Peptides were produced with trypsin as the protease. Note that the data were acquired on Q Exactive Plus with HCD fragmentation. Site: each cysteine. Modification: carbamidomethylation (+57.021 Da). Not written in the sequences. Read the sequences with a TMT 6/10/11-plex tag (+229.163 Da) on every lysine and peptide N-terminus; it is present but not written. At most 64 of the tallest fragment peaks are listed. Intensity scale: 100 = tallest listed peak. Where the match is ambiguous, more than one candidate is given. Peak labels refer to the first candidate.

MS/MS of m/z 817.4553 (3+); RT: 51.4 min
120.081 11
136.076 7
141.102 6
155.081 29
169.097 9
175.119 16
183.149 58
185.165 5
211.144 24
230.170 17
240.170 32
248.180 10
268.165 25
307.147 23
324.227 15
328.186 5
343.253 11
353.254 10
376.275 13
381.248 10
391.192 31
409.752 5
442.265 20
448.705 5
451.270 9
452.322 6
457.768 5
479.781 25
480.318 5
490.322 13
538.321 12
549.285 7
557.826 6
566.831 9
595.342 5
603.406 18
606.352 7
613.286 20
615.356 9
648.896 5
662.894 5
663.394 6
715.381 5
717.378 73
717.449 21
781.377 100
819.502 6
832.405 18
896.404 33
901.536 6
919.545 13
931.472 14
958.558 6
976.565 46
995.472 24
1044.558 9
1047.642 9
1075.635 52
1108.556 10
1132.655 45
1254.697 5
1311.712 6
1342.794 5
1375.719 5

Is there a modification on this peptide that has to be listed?
Yes, the peptide carries oxidation on M18.

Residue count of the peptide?
21 amino acid residues.

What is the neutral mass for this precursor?
2449.344 Da. Working: subtract the proton mass 1.00728 from the m/z, then multiply by 3.

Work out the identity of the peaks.
781.38: y7, 717.38: y7-64, 183.15: internal-PI-28, 1075.64: b8, 976.57: b7, 1132.66: b9, 896.40: y8, 391.19: y7^2, 155.08: internal-GP, 268.17: internal-GPI, 211.14: internal-PI, 995.47: y9, 307.15: y5^2, 717.45: b4, 613.29: y5, 603.41: b3, 832.41: y8-64, 230.17: intact tag, 175.12: y1, 324.23: internal-PIL, 931.47: y9-64, 490.32: b2, 919.55: b6, 538.32: internal-PILVD, 343.25: b1, 120.08: imm. F, 1108.56: y10, 381.25: internal-GPIL, 169.10: internal-PA, 1044.56: y10-64, 1047.64: a8, 549.29: y5-64, 141.10: internal-PA-28, 1311.71: y13-64, 901.54: b6-18, 958.56: b7-18, 1375.72: y13, 1254.70: y12-64, 1342.79: b11, 328.19: internal-LVD, 448.71: y8^2

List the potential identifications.
IFINTTGVGPILVDPAPM(+15.99)GHR
Conf.: very strong

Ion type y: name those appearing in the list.
y1, y5, y7, y8, y9, y10 and y13.

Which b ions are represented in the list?
b1, b2, b3, b4, b6, b7, b8, b9 and b11.

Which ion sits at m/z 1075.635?
That peak, m/z 1075.635, is b8: the first 8 residues (IFINTTGV), charge 1+.